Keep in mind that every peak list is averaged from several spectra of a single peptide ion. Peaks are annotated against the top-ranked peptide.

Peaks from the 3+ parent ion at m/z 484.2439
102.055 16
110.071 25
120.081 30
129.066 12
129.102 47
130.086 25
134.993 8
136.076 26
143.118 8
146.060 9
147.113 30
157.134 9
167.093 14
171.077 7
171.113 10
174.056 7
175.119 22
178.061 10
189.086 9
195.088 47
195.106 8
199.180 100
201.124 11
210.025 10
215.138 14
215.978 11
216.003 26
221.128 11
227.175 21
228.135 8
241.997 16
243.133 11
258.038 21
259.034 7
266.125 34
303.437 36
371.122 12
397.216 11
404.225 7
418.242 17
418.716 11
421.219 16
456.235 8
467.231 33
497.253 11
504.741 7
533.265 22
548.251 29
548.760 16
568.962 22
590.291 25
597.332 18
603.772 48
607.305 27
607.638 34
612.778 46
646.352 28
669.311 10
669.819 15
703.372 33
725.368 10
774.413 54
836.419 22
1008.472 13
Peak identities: y1 +K at 147.11, y3 +RD at 418.24, y4 +D at 533.27, y5 +L at 646.35, y6 +W[Trp->Kynurenin] at 836.42, y6^2 at 418.72, y8 +GD at 1008.47, y8^2 at 504.74, y9^2 +S at 548.25, y10^2 +E at 612.78, y11^2 +I at 669.31, b2 +LI at 227.18, y1-H2O at 129.10, y1-NH3 at 130.09, y7-H2O^2 at 467.23, y10-H2O^2 at 603.77, a2 at 199.18, imm E at 102.06, y9^2 13C at 548.76, y11^2 13C at 669.82
Assignment: LIESGDW[Trp->Kynurenin]LDRDK (secure)
Modifications: oxidation to kynurenine on W7
Formula: C62H99N17O23
Explained intensity: 42%
Bonds covered: 9 of 11

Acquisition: Source organism: Escherichia coli. Fragmentation was done with HCD.